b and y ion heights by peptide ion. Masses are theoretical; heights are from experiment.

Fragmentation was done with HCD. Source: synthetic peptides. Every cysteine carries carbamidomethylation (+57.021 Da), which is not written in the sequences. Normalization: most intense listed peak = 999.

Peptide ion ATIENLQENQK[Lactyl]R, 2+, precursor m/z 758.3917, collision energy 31
173.0921 279 b_2
175.1190 999 y_1
286.1761 57 b_3
375.2350 404 y_2
415.2187 138 b_4
437.7225 50 y_6++
494.2645 129 y_7++
503.2936 49 y_3
529.2617 73 b_5
551.2860 45 y_8++
615.8073 39 y_9++
617.3365 469 y_4
642.3457 229 b_6
746.3792 929 y_5
874.4377 869 y_6
987.5218 557 y_7
1013.4898 15 b_9
1101.5647 535 y_8
1230.6073 126 y_9
1343.6914 114 y_10

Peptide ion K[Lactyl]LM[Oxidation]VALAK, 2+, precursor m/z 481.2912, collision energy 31
147.1128 805 y_1
218.1499 706 y_2
251.1734 4 y_5++
280.6593 8 b_4++
314.2074 444 b_2
316.1778 52 b_5++
324.6911 4 y_6++
331.2340 330 y_3
372.7198 4 b_6++
381.2331 55 y_7++
402.2711 392 y_4
461.2428 367 b_3
501.3395 344 y_5
560.3112 119 b_4
631.3484 243 b_5
648.3749 999 y_6
744.4324 121 b_6
761.4590 538 y_7
815.4695 27 b_7

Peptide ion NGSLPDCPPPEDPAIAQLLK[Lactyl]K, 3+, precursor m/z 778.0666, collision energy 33
147.1128 692 y_1
347.2289 611 y_2
460.3130 437 y_3
573.3970 460 y_4
746.4245 341 y_13++
772.4927 999 y_6
794.9509 354 y_14++
885.5768 402 y_7
1053.6666 717 y_9
1081.0641 312 y_19++

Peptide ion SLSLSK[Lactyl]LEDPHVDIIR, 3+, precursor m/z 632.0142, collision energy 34
175.1190 177 y_1
201.1234 491 b_2
288.1554 507 b_3
288.2030 71 y_2
376.7243 219 y_6++
401.2395 183 b_4
401.2871 160 y_3
425.2507 538 y_7++
482.7642 32 y_8++
488.2715 29 b_5
516.3140 229 y_4
547.2855 48 y_9++
603.8275 110 y_10++
615.3824 260 y_5
703.8856 82 y_11++
747.4016 103 y_12++
752.4413 123 y_6
803.9436 18 y_13++
847.4596 34 y_14++
849.4941 999 y_7
964.5211 171 y_8
1093.5636 247 y_9
1206.6477 247 y_10
1406.7638 20 y_11
1493.7958 31 y_12

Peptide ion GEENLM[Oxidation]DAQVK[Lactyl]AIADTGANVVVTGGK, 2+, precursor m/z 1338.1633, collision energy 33
261.1557 403 y_3
362.2034 938 y_4
461.2718 941 y_5
543.2409 313 b_5
560.3402 792 y_6
659.4086 453 y_7
773.4516 311 y_8
901.5101 548 y_10
1002.5579 736 y_11
1004.3989 231 b_9
1103.4674 355 b_10
1117.5848 577 y_12
1188.6219 999 y_13
1301.7059 605 y_14
1372.7430 913 y_15
1572.8591 653 y_16
1671.9276 412 y_17

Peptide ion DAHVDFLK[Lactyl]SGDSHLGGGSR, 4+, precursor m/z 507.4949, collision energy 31
175.1190 254 y_1
187.0713 29 b_2
212.1030 167 b_4++
273.6534 43 y_6++
319.1725 18 y_3
324.1302 296 b_3
342.1828 81 y_7++
343.1506 37 b_6++
376.1939 176 y_4
385.6988 519 y_8++
410.5338 64 y_12+++
423.1987 236 b_4
433.2154 894 y_5
443.2123 121 y_9++
471.7230 366 y_10++
515.2390 999 y_11++
538.2256 407 b_5
546.2994 584 y_6
570.2690 21 b_16+++
615.2971 395 y_12++
671.8391 25 y_13++
683.3583 107 y_7
685.2940 606 b_6
770.3904 184 y_8
798.3781 238 b_7
852.4210 17 y_16++
885.4173 55 y_9
1029.4708 44 y_11

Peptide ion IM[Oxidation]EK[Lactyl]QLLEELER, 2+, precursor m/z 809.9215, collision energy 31
175.1190 564 y_1
261.1267 945 b_2
304.1616 185 y_2
390.1693 492 b_3
416.2177 46 b_6++
417.2456 224 y_3
515.2824 55 y_8++
537.2810 15 b_8++
546.2882 483 y_4
590.2854 309 b_4
615.3405 46 y_9++
658.3443 28 b_10++
675.3308 749 y_5
718.3440 205 b_5
753.3795 79 y_11++
788.4149 999 y_6
901.4989 847 y_7
1029.5575 445 y_8

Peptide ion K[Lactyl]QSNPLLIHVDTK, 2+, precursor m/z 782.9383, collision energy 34
147.1128 288 y_1
248.1605 542 y_2
329.1819 899 b_2
363.1874 283 y_3
416.2140 359 b_3
462.2558 188 y_4
530.2569 118 b_4
599.3148 999 y_5
712.3988 486 y_6
740.3937 67 b_6
825.4828 214 y_7
938.5670 95 y_8
1035.6198 737 y_9
1103.6207 91 b_9
1149.6626 130 y_10
1236.6947 540 y_11
1317.7162 74 b_11

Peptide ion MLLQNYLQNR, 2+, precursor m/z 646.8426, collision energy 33
175.1190 795 y_1
245.1318 841 b_2
289.1619 147 y_2
358.2159 178 b_3
417.2205 240 y_3
530.3045 376 y_4
693.3679 293 y_5
807.4108 999 y_6
935.4694 941 y_7
1048.5535 755 y_8
1161.6375 146 y_9

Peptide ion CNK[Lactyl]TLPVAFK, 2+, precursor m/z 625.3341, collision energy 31
147.1128 550 y_1
281.1734 5 y_5++
294.1812 471 y_2
365.2183 445 y_3
464.2867 64 y_4
478.7471 5 b_8++
488.2973 75 y_8++
545.3188 40 y_9++
561.3395 999 y_5
576.2446 28 b_4
674.4236 371 y_6
775.4713 500 y_7
975.5873 234 y_8
1089.6302 31 y_9

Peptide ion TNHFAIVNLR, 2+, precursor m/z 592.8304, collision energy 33
175.1190 169 y_1
216.0979 37 b_2
286.1348 17 b_5++
288.2030 62 y_2
353.1568 369 b_3
402.2459 69 y_3
485.2851 339 y_8++
500.2252 56 b_4
501.3144 166 y_4
542.3065 34 y_9++
571.2623 64 b_5
614.3984 244 y_5
684.3464 23 b_6
685.4355 910 y_6
783.4148 16 b_7
832.5040 999 y_7
969.5629 143 y_8

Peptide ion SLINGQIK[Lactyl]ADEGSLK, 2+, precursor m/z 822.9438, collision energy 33
147.1128 609 y_1
201.1234 352 b_2
260.1969 308 y_2
314.2074 99 b_3
347.2289 116 y_3
404.2504 613 y_4
499.2875 150 b_9++
533.2930 678 y_5
719.3570 999 y_7

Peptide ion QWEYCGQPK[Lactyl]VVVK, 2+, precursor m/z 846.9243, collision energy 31
147.1128 353 y_1
246.1812 257 y_2
315.1452 345 b_2
345.2496 215 y_3
435.2764 5 y_7++
444.1878 175 b_3
444.3181 151 y_4
607.2511 154 b_4
644.4341 11 y_5
689.8554 6 y_11++
741.4869 999 y_6
869.5455 16 y_7
926.5670 404 y_8
1249.6609 16 y_10
1564.7828 15 y_12

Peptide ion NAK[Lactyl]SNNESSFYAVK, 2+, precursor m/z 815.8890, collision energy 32
147.1128 496 y_1
186.0873 273 b_2
246.1812 189 y_2
317.2183 269 y_3
386.2034 999 b_3
401.2107 35 y_7++
473.2354 34 b_4
480.2816 205 y_4
627.3501 74 y_5
701.3213 9 b_6
714.3821 88 y_6
723.3490 70 y_12++
742.8362 51 b_13++
801.4141 423 y_7
830.3639 63 b_7
930.4567 192 y_8
1044.4996 159 y_9
1151.4963 11 b_10
1158.5426 344 y_10
1245.5746 688 y_11
1445.6907 32 y_12